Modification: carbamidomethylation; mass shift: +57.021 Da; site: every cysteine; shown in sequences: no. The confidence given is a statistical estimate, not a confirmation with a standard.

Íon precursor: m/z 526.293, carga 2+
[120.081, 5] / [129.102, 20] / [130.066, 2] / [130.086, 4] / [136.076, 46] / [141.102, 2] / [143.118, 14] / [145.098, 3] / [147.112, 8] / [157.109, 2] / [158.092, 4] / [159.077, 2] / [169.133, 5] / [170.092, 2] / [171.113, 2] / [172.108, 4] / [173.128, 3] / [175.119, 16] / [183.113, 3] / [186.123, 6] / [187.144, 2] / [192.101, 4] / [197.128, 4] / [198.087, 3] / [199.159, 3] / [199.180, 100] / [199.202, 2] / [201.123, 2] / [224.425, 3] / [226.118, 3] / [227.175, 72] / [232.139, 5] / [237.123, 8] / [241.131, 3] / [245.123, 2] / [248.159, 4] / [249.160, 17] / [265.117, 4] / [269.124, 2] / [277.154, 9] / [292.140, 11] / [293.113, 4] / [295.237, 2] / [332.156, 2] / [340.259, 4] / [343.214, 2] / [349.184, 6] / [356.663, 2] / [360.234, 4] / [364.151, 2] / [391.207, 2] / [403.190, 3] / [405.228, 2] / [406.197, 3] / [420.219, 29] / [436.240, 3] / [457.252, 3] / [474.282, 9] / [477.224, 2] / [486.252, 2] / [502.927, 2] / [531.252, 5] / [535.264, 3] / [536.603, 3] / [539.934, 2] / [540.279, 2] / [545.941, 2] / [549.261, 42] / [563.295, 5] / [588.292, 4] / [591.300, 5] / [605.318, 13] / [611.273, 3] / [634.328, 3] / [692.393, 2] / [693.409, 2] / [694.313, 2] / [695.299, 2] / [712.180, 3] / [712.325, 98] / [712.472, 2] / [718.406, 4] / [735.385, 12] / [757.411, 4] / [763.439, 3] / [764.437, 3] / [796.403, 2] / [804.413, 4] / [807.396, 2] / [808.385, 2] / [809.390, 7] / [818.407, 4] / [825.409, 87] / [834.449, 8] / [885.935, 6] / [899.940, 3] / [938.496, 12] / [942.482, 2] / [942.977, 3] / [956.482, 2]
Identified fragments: nothing assigned
Rank 1: unknown
Precursor neutral mass: 1050.571 Da

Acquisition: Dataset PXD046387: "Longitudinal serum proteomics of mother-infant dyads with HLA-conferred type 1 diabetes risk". Organism: Homo sapiens. Sample conditions: material: serum; clinical group: HLA-conferred type 1 diabetes risk; time: time of delivery. The digesting enzyme was trypsin. Peptides were fragmented with HCD and the spectra were recorded on Q Exactive HF.